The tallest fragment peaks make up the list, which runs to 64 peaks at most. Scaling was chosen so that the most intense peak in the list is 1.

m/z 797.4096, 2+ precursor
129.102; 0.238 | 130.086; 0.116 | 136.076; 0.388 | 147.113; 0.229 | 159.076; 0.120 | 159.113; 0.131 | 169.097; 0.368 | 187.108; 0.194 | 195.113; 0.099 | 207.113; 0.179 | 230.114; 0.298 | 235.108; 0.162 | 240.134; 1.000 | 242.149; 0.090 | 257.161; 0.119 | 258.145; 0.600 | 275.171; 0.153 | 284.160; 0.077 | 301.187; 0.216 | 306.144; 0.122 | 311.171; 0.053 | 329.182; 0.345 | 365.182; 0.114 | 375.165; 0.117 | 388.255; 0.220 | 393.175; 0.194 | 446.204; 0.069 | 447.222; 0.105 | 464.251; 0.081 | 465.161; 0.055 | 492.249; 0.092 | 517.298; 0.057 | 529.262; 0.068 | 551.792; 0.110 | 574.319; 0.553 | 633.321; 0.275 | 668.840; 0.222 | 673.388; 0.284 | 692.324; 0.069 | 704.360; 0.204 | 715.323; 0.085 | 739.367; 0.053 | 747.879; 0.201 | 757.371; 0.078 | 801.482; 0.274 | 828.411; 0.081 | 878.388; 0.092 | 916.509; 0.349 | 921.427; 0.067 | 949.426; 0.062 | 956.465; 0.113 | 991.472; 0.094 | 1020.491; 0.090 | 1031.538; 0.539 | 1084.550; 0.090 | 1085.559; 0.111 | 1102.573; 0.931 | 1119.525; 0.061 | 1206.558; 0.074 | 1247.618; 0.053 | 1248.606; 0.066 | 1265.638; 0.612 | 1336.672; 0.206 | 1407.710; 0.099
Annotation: y1 at 147.11, y2 at 275.17, y3 at 388.26, y4 at 517.30, y5 at 574.32, y6 at 673.39, y7 at 801.48, y8 at 916.51, y9 at 1031.54, y10 at 1102.57, y10++ at 551.79, y11 at 1265.64, y11++ at 633.32, y12 at 1336.67, y12++ at 668.84, y13 at 1407.71, y13++ at 704.36, y14++ at 747.88, b2 at 187.11, b3 at 258.15, b4 at 329.18, b5 at 492.25, b9 at 921.43, b10 at 1020.49, b12 at 1206.56, y1-H2O at 129.10, y1-NH3 at 130.09, y2-H2O at 257.16, y11-H2O at 1247.62, y11-NH3 at 1248.61, y14-NH3++ at 739.37, b2-H2O at 169.10, b3-H2O at 240.13, b4-H2O at 311.17, a2 at 159.11, a4 at 301.19, a5 at 464.25, int SA at 159.08, int AY-CO at 207.11, int SAA at 230.11, int AY at 235.11, int LQ at 242.15, int AAY at 306.14, int SAAY at 393.18, int YADD at 465.16, Imm-Y at 136.08
Matches:
#1 VSAAYADDKVGELQK	almost certain, 99%
Molecular formula: C69H112N18O25; Monoisotopic mass: 1592.8046 Da; Error: +0.0 ppm; Explained intensity: 87%; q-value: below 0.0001; Protein's organism: Helicobacter cinaedi; Stretches of unproven order: none

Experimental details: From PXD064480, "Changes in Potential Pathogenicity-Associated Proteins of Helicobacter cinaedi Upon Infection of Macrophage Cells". The sample comes from Helicobacter cinaedi CCUG 18818 = ATCC BAA-847. The enzyme used for digestion was trypsin. Instrument | Q Exactive HF.